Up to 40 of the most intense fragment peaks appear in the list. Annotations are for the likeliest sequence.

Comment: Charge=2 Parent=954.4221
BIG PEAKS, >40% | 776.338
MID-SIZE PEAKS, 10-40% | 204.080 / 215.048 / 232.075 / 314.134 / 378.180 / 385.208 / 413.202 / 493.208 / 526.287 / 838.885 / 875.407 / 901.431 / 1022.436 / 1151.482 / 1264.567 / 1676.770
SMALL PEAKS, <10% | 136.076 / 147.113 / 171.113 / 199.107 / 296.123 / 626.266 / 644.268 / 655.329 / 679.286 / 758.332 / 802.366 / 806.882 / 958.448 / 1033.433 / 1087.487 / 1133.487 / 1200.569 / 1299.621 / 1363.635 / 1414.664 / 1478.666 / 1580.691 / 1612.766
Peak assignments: y1 +K 147.11 | y3 +GC[Propionamide] 378.18 | y4 +D 493.21 | y5 +W 679.29 | y6 +P 776.34 | y7 +V 875.41 | y8 +M[Oxidation] 1022.44 | y9 +E 1151.48 | y10 +L 1264.57 | y11 +V 1363.64 | y12 +D 1478.67 | y14 +PT 1676.77 | y14(2+) 838.89 | b2 +AC[Carbamidomethyl] 232.08 | b6 644.27 | b9 +LEM[Oxidation] 1033.43 | y6-H2O 758.33 | y8-CH4SO 958.45 | y9-CH4SO 1087.49 | y10-CH4SO 1200.57 | y12-CH4SO 1414.66 | y14-CH4SO 1612.77 | y14-CH4SO(2+) 806.88 | b6-H2O 626.27 | a2 204.08 | internal PT-CO 171.11 | internal PT 199.11 | internal PTD-H2O 296.12 | internal PTD 314.13 | internal PTDV 413.20 | internal PTDVL 526.29 | internal PTDVLE 655.33
Putative peptide: AC[Carbamidomethyl]PTDVLEM[Oxidation]VPWDGC[Propionamide]K
Match probability: 75%
Next best: none in contention
Measured neutral mass: 1906.830 Da

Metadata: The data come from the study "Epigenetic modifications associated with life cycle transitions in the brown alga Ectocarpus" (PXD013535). The sample analysed here came from Ectocarpus siliculosus. Protein digestion was performed with trypsin. Data were collected with HCD fragmentation on Q Exactive HF-X.